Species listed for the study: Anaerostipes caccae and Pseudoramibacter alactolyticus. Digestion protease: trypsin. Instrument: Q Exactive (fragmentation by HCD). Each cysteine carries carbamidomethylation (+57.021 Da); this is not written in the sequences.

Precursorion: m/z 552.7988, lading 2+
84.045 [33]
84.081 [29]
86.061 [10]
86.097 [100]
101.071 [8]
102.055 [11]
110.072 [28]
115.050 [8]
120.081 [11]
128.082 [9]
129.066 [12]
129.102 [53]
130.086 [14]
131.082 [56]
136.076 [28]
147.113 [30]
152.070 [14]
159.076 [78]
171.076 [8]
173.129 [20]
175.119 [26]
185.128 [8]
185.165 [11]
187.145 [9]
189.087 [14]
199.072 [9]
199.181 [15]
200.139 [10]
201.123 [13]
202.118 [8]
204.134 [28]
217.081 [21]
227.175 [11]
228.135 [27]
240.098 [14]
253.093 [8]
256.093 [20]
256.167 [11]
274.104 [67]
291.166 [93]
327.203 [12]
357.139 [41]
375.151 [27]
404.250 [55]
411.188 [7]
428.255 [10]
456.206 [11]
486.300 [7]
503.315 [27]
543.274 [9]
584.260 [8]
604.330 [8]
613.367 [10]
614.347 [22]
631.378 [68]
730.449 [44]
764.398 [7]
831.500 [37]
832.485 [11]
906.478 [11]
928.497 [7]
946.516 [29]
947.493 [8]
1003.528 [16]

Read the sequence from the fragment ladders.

Precursor neutral mass is 1103.583 Da (m/z 552.7988, charge state 2+).

The y series is read from the C-terminus and starts from water plus a proton (19.018):
y1 147.113: +128.095 = K
y2 204.134: +57.021 = G
y3 291.166: +87.032 = S
y4 404.250: +113.084 = L/I
y5 503.315: +99.065 = V
y6 631.378: +128.063 = Q
y7 730.449: +99.071 = V
y8 831.500: +101.051 = T
y9 946.516: +115.016 = D
Taking the last y ion from MH+ leaves 158.07 = a gap that could be A + S, or G + T

b-ion ladder, read starting at the N-terminus, from a single proton (1.007):
b2 159.076: +158.069 = a gap that could be A + S, or G + T
b3 274.104: +115.028 = D
b4 375.151: +101.047 = T

Together the steps give [158.069]DTVQVLSGK, with each open stretch written as its mass. Mass does not tell L from I, so L stands for either.

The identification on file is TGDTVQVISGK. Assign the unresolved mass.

- TG: calculated 158.069, observed 158.069
The peptide's calculated mass is 1103.582 Da.

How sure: 0.99
Labelled peaks:
ion	m/z
imm(L/I)	86.097
y3	291.166
b2	159.076
y6	631.378
b3	274.104
a2	131.082
y4	404.250
y1-H2O	129.102
y7	730.449
b4-H2O	357.139
y8	831.500
imm(Q-NH3)	84.045
y1	147.113
y9	946.516
imm(K-NH3)	84.081
y2	204.134
b4	375.151
int. VQ	228.135
y5	503.315
y6-NH3	614.347
int. DT	217.081
b3-H2O	256.093
int. TV-CO	173.129
y1-NH3	130.086
int. DT-CO	189.087
int. TV	201.123
int. VQV	327.203
b5-H2O	456.206
y6-H2O	613.367
int. VQ-CO	200.139
int. DT-H2O	199.072
imm(Q)	101.071